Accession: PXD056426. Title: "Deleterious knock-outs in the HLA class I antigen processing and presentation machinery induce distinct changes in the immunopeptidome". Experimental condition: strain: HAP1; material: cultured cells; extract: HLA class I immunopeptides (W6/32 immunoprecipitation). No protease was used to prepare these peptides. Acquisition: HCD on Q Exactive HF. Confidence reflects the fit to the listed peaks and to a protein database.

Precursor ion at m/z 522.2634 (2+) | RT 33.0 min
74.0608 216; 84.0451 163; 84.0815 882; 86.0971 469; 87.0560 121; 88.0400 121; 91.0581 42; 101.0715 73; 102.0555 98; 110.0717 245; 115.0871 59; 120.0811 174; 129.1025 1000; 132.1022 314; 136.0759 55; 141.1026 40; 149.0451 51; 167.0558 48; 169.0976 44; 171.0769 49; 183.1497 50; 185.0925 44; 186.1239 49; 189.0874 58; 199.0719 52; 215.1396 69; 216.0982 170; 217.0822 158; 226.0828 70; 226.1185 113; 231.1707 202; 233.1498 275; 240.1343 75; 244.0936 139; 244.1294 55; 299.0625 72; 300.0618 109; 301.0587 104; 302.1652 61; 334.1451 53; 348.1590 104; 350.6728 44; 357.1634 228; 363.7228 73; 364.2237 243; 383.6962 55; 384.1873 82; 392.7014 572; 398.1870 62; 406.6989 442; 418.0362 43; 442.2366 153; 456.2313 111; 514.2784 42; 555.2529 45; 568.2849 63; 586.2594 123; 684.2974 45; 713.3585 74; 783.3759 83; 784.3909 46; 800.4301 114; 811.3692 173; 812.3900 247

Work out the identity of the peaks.
y1 at 132.1022 | y2 at 233.1498 | y7 at 800.4301 | b2 at 244.0936 | b5 at 586.2594 | b7 at 811.3692 | y2-H2O at 215.1396 | y8-H2O²⁺ at 456.2313 | b2-H2O at 226.0828 | a1 at 87.0560 | a2 at 216.0982 | a7 at 783.3759 | imm. T at 74.0608 | imm. E-H2O at 84.0451 | imm. L/I at 86.0971 | imm. D at 88.0400 | imm. Q at 101.0715 | imm. E at 102.0555

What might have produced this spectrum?
NEARDPQTL
How sure: fairly confident, 95%